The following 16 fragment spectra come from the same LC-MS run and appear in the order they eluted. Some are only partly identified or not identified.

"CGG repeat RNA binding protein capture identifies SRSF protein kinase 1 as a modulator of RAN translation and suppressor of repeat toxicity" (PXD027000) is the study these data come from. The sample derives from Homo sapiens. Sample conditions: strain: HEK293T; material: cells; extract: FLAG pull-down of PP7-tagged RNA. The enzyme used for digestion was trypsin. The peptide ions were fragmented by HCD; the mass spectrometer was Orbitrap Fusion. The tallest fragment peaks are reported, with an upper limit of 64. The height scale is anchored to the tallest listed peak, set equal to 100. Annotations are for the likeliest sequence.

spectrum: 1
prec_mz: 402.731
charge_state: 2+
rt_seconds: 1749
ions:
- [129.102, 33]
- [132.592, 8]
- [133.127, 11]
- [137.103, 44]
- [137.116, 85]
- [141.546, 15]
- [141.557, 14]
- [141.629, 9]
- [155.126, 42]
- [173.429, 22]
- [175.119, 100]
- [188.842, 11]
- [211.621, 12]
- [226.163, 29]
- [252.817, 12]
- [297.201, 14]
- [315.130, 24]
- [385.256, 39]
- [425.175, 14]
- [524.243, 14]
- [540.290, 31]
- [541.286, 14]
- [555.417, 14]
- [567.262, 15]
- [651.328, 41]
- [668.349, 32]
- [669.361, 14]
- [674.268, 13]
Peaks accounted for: [(137.116, "y1-H2O+"), (155.126, "y1+"), (651.328, "y6-NH3+"), (668.349, "y6+"), (540.290, "y5+"), (226.163, "y2+"), (315.130, "NEA internal"), (297.201, "y3+")]
Candidates, best first:
  K(+8)QNEAAK(+8) 99%
Calculated mass: 803.4472 Da | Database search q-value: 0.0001 | Protein: Nucleolar and coiled-body phosphoprotein 1 (NOLC1, Q14978)

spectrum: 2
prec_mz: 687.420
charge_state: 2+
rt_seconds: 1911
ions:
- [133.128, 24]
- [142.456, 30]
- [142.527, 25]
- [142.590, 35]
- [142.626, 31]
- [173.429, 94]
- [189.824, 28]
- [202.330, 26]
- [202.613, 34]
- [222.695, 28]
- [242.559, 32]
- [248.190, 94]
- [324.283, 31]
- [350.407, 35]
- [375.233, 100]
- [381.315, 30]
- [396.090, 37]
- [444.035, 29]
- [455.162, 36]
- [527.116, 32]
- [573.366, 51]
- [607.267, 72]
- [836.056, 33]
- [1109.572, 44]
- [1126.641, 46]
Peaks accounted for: -
Candidates, best first: none found

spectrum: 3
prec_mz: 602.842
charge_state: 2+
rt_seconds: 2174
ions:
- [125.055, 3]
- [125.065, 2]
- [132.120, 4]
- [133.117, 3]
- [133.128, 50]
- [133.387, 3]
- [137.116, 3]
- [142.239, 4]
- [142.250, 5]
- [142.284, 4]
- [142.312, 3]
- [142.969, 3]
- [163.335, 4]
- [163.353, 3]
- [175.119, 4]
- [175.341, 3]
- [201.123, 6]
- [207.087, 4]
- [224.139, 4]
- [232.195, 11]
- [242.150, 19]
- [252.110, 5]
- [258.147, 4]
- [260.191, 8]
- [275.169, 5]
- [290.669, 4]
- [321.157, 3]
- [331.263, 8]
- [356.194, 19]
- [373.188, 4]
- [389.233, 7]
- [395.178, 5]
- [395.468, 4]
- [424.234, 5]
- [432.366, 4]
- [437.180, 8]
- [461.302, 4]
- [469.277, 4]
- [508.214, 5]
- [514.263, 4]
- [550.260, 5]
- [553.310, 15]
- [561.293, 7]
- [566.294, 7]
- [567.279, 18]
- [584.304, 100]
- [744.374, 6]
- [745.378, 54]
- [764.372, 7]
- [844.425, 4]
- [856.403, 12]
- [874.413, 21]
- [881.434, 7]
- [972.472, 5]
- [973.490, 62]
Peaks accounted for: [(973.490, "y9+"), (745.378, "y7+"), (133.128, "y1-H2O+"), (874.413, "y8+"), (553.310, "y10++"), (856.403, "y8-H2O+"), (232.195, "b2+"), (331.263, "b3+"), (437.180, "PSHD internal"), (561.293, "y5+"), (508.214, "PSHDA internal"), (424.234, "y4+"), (373.188, "y7++")]
Candidates, best first:
  VK(+4)VEPSHDASK(+4) 99%
Calculated mass: 1203.6699 Da | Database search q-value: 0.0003 | Protein: Filamin-A (FLNA, P21333)

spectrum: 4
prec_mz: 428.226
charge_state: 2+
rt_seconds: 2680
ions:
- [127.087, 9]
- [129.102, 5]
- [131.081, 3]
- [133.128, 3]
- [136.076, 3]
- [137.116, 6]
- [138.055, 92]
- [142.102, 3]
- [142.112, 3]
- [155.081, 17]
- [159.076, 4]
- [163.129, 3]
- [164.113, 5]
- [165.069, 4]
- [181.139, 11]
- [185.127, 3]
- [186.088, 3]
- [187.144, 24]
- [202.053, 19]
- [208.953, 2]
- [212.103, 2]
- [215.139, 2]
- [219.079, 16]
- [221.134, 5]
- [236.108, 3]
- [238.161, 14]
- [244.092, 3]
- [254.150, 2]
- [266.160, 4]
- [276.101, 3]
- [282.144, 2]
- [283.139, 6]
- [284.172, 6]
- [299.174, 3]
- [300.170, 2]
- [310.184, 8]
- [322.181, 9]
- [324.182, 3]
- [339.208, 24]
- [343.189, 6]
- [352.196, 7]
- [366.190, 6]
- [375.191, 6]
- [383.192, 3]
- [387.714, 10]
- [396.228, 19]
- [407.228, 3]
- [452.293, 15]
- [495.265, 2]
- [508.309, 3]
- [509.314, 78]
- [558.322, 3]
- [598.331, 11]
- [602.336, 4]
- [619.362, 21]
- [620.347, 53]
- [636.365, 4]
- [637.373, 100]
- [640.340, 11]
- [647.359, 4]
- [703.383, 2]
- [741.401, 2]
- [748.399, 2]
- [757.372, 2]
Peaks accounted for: [(637.373, "y6+"), (509.314, "y5+"), (620.347, "y6-NH3+"), (339.208, "y3+"), (187.144, "LT-CO internal"), (619.362, "y6-H2O+"), (396.228, "prec-CH4SO++"), (155.081, "b2-CH4SO+"), (219.079, "b2+"), (452.293, "y4+"), (238.161, "y2+"), (181.139, "y1+"), (322.181, "y3-NH3+"), (310.184, "y6-H2O++"), (283.139, "b3-CH4SO+"), (164.113, "y1-NH3+"), (221.134, "y2-NH3+"), (159.076, "TG internal"), (299.174, "QGL internal"), (186.088, "QG internal"), (131.081, "TG-CO internal"), (276.101, "M(ox)Q internal"), (163.129, "y1-H2O+"), (215.139, "LT internal")]
Candidates, best first:
  AM(ox)QGLTGR(+6) 99%
Calculated mass: 854.4376 Da | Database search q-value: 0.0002 | Protein: Splicing factor U2AF 65 kDa subunit (U2AF2, P26368)

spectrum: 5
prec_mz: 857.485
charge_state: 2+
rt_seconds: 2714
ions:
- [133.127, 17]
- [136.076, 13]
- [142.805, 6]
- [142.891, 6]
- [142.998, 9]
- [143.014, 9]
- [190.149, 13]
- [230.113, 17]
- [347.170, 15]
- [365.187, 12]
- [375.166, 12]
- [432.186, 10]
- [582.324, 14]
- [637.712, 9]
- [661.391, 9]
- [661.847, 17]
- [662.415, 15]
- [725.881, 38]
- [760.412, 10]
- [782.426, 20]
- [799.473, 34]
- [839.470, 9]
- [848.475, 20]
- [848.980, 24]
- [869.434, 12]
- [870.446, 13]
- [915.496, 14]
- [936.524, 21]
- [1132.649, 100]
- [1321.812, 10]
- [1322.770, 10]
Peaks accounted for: [(1132.649, "y10+"), (725.881, "b14++"), (799.473, "y7+"), (848.980, "prec-NH3++"), (936.524, "y8+"), (782.426, "b15++"), (848.475, "prec-H2O++"), (230.113, "b3+"), (133.127, "y1-H2O+"), (661.847, "b13++"), (662.415, "y6+"), (582.324, "b6+"), (915.496, "b9+"), (190.149, "GK(+4) internal"), (136.076, "Imm-Y"), (375.166, "b4-H2O+"), (1321.812, "y12+"), (432.186, "b5-H2O+"), (661.391, "y12++")]
Candidates, best first:
  GATYGK(+4)PVHHGVNQLK(+4) 99%
Calculated mass: 1712.9562 Da | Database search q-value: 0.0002 | Protein: Large ribosomal subunit protein eL15 (RPL15, P61313)

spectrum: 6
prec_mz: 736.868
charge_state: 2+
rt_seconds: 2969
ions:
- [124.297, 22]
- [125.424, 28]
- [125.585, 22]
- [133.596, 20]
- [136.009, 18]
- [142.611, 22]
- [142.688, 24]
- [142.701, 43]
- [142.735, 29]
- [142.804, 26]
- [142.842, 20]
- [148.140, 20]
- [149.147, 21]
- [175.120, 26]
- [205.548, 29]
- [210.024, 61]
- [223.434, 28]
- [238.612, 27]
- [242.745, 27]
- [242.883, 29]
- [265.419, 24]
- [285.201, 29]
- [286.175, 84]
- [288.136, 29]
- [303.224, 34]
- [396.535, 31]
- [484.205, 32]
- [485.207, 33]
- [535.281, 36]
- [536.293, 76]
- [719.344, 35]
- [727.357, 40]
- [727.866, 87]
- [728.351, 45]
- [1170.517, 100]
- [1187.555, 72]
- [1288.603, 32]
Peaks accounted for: -
Candidates, best first: unidentified

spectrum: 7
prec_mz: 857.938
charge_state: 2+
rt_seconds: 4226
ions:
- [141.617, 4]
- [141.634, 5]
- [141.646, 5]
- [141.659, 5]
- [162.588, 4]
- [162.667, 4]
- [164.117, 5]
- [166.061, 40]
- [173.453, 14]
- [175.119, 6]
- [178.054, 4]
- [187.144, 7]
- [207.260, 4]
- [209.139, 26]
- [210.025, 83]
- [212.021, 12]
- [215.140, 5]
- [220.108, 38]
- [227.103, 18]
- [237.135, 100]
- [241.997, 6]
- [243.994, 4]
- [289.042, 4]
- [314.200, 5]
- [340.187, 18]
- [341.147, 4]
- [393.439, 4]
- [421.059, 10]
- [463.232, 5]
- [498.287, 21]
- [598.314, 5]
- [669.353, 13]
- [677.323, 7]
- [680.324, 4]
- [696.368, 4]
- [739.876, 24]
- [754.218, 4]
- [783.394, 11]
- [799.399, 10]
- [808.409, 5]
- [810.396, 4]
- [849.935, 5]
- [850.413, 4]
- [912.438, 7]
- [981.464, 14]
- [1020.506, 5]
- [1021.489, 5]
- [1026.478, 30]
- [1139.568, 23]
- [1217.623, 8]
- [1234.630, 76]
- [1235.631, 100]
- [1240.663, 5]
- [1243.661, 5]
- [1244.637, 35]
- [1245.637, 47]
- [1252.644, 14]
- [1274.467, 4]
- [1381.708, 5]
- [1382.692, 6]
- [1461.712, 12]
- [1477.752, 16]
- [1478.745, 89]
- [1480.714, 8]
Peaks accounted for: [(237.135, "b2+"), (1235.631, "y11-NH3+"), (1478.745, "y13+"), (1234.630, "y11-H2O+"), (1026.478, "y9+"), (209.139, "a2+"), (739.876, "y13++"), (1139.568, "y10+"), (498.287, "y4+"), (227.103, "PE internal"), (340.187, "PEI internal"), (1252.644, "y11+"), (669.353, "y6+"), (1461.712, "y13-NH3+"), (783.394, "y7+"), (799.399, "y14-H2O++"), (912.438, "y8+"), (314.200, "y2+"), (463.232, "b4+"), (808.409, "y14++")]
Candidates, best first:
  VHPEIINENGNPSYK(+4) 99%
Calculated mass: 1713.8624 Da | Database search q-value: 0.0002 | Protein: Thioredoxin domain-containing protein 12 (TXNDC12, O95881)

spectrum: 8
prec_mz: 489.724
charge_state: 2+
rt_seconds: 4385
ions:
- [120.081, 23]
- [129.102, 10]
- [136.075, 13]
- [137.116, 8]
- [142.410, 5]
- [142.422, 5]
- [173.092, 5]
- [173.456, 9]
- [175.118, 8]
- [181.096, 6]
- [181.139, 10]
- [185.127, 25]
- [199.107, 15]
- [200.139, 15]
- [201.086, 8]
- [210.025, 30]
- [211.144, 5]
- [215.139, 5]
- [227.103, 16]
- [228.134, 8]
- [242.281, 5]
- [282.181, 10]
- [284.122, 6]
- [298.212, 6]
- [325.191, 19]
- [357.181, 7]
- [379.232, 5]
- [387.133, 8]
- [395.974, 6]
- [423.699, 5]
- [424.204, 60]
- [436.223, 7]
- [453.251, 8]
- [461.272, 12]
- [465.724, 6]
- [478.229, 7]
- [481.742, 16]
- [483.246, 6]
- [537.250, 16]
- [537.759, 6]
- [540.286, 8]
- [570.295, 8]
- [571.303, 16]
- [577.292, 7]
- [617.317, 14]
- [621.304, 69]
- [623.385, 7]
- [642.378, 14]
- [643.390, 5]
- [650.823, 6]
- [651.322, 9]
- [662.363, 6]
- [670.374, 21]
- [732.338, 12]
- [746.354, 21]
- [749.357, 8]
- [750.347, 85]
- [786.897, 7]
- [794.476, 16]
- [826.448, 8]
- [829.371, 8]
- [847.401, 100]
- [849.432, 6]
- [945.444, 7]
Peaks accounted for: [(847.401, "y6+"), (750.347, "y5+"), (621.304, "y4+"), (424.204, "y6++"), (185.127, "y1+"), (227.103, "PE internal"), (199.107, "PE-CO internal"), (136.075, "Imm-Y"), (732.338, "y5-H2O+"), (461.272, "y3+"), (387.133, "PEC(cam) internal"), (298.212, "y2+")]
Candidates, best first:
  MPEC(cam)YIR(+10) 99%
Calculated mass: 977.4338 Da | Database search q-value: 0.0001 | Protein: U6 snRNA-associated Sm-like protein LSm4 (LSM4, Q9Y4Z0)

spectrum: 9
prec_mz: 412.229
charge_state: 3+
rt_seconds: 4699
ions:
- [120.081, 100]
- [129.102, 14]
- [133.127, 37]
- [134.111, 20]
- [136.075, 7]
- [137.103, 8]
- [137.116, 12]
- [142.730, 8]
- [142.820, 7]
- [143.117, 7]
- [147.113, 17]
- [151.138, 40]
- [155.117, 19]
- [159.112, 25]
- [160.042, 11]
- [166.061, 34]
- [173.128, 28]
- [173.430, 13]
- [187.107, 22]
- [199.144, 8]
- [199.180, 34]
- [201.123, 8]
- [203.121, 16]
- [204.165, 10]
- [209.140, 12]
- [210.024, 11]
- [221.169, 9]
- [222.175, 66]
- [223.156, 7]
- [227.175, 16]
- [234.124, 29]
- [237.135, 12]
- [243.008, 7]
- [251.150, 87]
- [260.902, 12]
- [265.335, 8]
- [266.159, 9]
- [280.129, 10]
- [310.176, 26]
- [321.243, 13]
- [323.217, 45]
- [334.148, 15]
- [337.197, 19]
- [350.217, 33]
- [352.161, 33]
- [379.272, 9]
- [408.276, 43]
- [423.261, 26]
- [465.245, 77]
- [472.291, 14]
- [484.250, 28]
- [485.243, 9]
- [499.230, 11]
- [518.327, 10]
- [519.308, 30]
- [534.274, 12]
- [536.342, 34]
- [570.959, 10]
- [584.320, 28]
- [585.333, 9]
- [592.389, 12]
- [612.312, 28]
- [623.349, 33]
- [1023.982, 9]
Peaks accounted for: [(120.081, "Imm-F"), (251.150, "b2+"), (465.245, "b4+"), (222.175, "y2+"), (408.276, "y4+"), (151.138, "y1+"), (133.127, "y1-H2O+"), (350.217, "b3+"), (352.161, "HVD internal"), (519.308, "y5-NH3+"), (584.320, "a5+"), (484.250, "y9-NH3++"), (612.312, "b5+"), (159.112, "SV-CO internal"), (187.107, "SV internal"), (134.111, "y1-NH3+"), (321.243, "y3+"), (209.140, "HV-CO internal"), (237.135, "HV internal"), (499.230, "HVDF internal"), (518.327, "y5-H2O+"), (204.165, "y2-H2O+"), (223.156, "a2+")]
Candidates, best first:
  IHVDFSQSVAK(+4) 99%
Calculated mass: 1233.6655 Da | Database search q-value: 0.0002 | Protein: Peptidyl-prolyl cis-trans isomerase-like 4 (PPIL4, Q8WUA2)

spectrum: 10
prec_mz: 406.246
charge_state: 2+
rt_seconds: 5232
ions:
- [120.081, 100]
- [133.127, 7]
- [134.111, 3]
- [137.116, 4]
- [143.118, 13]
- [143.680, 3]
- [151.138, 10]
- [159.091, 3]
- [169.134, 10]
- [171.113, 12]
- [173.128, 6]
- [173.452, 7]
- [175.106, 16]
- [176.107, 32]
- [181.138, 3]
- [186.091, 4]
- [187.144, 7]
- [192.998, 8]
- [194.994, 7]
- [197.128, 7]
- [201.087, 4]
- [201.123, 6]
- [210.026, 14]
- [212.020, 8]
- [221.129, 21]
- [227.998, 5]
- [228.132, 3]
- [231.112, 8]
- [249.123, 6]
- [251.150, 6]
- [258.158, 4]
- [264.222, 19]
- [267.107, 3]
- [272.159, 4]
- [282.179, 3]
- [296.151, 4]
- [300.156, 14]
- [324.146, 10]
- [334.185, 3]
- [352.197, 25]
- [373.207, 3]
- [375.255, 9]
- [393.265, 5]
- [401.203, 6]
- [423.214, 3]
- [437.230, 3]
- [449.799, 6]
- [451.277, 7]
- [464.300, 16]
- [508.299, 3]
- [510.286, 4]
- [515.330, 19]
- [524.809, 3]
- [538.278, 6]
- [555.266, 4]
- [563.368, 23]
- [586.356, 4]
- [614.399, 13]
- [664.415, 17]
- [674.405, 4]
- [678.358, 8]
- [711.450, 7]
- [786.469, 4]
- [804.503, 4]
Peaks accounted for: [(120.081, "Imm-F"), (563.368, "y5+"), (221.129, "a2+"), (264.222, "y2+"), (664.415, "y6+"), (464.300, "y4+"), (300.156, "VAE internal"), (151.138, "y1+"), (375.255, "y3-H2O+"), (231.112, "b2-H2O+"), (133.127, "y1-H2O+"), (249.123, "b2+"), (401.203, "TVAE internal"), (393.265, "y3+"), (272.159, "TVA internal"), (134.111, "y1-NH3+")]
Candidates, best first:
  FTVAELK(+4) 99%
Calculated mass: 810.4789 Da | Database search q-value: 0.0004 | Protein: Splicing factor 3B subunit 2 (SF3B2, Q13435)

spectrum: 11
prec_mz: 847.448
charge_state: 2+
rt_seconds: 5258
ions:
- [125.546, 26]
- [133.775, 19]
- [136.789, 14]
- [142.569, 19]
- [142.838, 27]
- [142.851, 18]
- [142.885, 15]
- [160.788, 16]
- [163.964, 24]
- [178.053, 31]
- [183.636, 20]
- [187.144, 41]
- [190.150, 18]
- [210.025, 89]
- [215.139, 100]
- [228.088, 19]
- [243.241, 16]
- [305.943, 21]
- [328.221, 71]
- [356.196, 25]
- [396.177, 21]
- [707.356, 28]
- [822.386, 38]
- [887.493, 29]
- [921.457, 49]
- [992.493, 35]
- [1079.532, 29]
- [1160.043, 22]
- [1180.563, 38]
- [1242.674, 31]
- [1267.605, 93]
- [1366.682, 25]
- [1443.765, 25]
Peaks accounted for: [(215.139, "b2+"), (1267.605, "y12+"), (328.221, "b3+"), (921.457, "y8+"), (187.144, "a2+"), (822.386, "y7+"), (1180.563, "y11+"), (992.493, "y9+"), (1079.532, "y10+"), (707.356, "y6+"), (1366.682, "y13+")]
Candidates, best first:
  TLLVSTSAVDNNEAQK(+4) 99%
Calculated mass: 1692.8832 Da | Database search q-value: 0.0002 | Protein: RNA-binding protein 26 (RBM26, Q5T8P6)

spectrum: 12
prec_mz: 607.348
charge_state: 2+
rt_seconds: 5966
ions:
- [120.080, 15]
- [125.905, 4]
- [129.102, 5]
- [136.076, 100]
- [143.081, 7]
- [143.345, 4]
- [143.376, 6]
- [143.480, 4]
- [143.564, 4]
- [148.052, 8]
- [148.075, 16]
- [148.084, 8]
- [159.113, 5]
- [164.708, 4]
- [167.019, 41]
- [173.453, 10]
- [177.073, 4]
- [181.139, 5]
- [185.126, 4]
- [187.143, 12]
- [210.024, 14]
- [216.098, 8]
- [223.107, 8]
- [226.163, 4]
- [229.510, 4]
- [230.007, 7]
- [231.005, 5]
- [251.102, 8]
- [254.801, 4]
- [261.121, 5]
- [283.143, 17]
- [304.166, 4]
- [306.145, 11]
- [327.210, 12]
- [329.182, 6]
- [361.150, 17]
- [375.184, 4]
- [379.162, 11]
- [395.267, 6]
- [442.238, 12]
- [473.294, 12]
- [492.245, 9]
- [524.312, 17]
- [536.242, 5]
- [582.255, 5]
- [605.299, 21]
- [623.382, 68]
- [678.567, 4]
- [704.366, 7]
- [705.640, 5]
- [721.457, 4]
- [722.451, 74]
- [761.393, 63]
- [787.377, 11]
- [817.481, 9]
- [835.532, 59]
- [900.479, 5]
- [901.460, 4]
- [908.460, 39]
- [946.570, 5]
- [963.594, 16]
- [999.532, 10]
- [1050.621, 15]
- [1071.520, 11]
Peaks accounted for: [(136.076, "Imm-Y"), (722.451, "y6+"), (623.382, "y5+"), (835.532, "y7+"), (361.150, "b3-H2O+"), (524.312, "y4+"), (963.594, "y8+"), (1050.621, "y9+"), (473.294, "y8-H2O++"), (379.162, "b3+"), (492.245, "b4+"), (223.107, "a2+"), (216.098, "SQ internal"), (251.102, "b2+"), (395.267, "y3+"), (329.182, "SQL internal"), (181.139, "y1+"), (946.570, "y8-NH3+")]
Candidates, best first:
  YSQLVVETIR(+6) 99%
Calculated mass: 1212.6810 Da | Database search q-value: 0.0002 | Protein: Histone H1.10 (H1-10, Q92522)

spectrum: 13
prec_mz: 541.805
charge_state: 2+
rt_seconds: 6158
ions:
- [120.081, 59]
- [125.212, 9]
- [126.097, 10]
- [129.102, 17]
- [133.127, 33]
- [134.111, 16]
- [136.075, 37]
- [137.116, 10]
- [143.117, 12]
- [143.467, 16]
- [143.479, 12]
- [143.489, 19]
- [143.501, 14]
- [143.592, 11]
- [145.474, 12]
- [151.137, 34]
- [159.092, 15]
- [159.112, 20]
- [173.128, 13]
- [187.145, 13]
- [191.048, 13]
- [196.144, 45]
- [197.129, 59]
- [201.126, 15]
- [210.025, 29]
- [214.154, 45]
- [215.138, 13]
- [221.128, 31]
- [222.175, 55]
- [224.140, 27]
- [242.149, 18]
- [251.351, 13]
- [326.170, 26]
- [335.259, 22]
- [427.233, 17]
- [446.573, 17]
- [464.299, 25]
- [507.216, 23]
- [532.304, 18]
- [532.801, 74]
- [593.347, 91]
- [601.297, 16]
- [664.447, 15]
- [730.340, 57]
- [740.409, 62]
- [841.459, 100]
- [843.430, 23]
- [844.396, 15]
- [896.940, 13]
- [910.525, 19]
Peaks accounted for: [(841.459, "y7+"), (593.347, "y5+"), (532.801, "prec-H2O++"), (740.409, "y6+"), (120.081, "Imm-F"), (197.129, "LT-H2O internal"), (730.340, "b6-H2O+"), (222.175, "y2+"), (214.154, "a2+"), (151.137, "y1+"), (133.127, "y1-H2O+"), (224.140, "b2-H2O+"), (326.170, "b3-NH3+"), (464.299, "y4+"), (843.430, "b7-H2O+"), (335.259, "y3+"), (242.149, "b2+"), (134.111, "y1-NH3+"), (601.297, "b5-H2O+"), (844.396, "b7-NH3+"), (215.138, "LT internal"), (187.145, "LT-CO internal")]
Candidates, best first:
  QLTFEEIAK(+4) 99%
Calculated mass: 1081.5957 Da | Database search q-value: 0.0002 | Protein: 26S proteasome non-ATPase regulatory subunit 13 (PSMD13, Q9UNM6)

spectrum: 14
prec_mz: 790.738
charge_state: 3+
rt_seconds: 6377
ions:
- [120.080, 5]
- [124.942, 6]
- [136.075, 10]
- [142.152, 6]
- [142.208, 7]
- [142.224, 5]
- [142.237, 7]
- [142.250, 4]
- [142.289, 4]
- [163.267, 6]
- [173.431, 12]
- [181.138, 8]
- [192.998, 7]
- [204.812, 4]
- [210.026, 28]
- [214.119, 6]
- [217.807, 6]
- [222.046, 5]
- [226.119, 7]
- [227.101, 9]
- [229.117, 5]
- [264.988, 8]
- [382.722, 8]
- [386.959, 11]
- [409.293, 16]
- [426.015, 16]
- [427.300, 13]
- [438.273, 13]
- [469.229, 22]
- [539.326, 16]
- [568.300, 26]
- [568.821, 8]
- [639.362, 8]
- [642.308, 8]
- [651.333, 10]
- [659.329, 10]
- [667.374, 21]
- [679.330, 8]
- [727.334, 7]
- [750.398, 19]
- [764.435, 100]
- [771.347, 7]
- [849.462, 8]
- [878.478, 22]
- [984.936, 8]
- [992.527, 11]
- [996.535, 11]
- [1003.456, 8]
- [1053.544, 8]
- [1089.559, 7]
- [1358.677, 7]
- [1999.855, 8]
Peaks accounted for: [(764.435, "y7+"), (568.300, "b5+"), (878.478, "y8+"), (469.229, "PEIE internal"), (667.374, "b6+"), (750.398, "b7-H2O+"), (539.326, "y5+"), (438.273, "y4+"), (996.535, "b9+"), (992.527, "y9+"), (659.329, "y12++"), (227.101, "PE internal"), (849.462, "b8-H2O+"), (679.330, "y13-NH3++"), (382.722, "y7++"), (181.138, "y1+"), (1053.544, "b10+"), (226.119, "PQ internal"), (1089.559, "y10-NH3+"), (229.117, "EV internal")]
Candidates, best first:
  VPEIEVTVEGPNNNNPQTSAVR(+6) 90%
Calculated mass: 2369.1918 Da | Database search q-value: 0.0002 | Protein: General transcription factor II-I (GTF2I, P78347)

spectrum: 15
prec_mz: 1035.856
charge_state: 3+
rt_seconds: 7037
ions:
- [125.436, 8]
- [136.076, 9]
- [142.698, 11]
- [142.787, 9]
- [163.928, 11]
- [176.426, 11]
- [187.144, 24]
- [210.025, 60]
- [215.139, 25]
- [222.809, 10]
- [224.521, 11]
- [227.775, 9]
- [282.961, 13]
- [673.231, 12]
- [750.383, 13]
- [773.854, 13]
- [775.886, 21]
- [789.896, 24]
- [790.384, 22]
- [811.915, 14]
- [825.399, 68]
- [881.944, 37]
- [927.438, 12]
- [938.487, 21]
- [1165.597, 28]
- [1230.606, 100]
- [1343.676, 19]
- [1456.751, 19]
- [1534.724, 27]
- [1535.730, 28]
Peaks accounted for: [(1230.606, "y12+"), (825.399, "b15++"), (881.944, "b16++"), (215.139, "b2+"), (187.144, "a2+"), (789.896, "b14++"), (938.487, "b17++"), (1343.676, "y13+"), (1456.751, "y14+"), (136.076, "Imm-Y")]
Candidates, best first:
  TLTSQDDK(+8)PLNYGHALLPGEGAAMAEYVK(+8) 60%

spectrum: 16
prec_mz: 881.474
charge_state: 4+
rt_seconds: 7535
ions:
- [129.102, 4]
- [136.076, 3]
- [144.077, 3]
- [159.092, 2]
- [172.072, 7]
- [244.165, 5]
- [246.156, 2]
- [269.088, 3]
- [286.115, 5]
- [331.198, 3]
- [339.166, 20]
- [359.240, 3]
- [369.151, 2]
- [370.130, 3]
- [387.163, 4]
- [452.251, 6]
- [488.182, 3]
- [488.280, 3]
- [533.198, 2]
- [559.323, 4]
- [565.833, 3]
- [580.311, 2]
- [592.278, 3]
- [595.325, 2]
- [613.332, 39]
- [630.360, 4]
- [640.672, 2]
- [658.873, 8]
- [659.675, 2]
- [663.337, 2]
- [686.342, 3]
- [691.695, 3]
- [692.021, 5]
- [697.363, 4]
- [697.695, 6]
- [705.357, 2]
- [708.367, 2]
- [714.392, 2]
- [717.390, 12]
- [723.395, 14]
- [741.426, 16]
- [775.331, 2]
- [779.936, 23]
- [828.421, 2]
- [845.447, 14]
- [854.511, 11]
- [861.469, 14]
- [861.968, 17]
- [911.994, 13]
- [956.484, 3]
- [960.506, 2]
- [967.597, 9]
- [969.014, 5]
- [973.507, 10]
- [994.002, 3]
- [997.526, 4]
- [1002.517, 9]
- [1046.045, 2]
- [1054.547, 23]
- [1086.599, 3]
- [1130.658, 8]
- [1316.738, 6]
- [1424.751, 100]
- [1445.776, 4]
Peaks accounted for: -
Candidates, best first: none found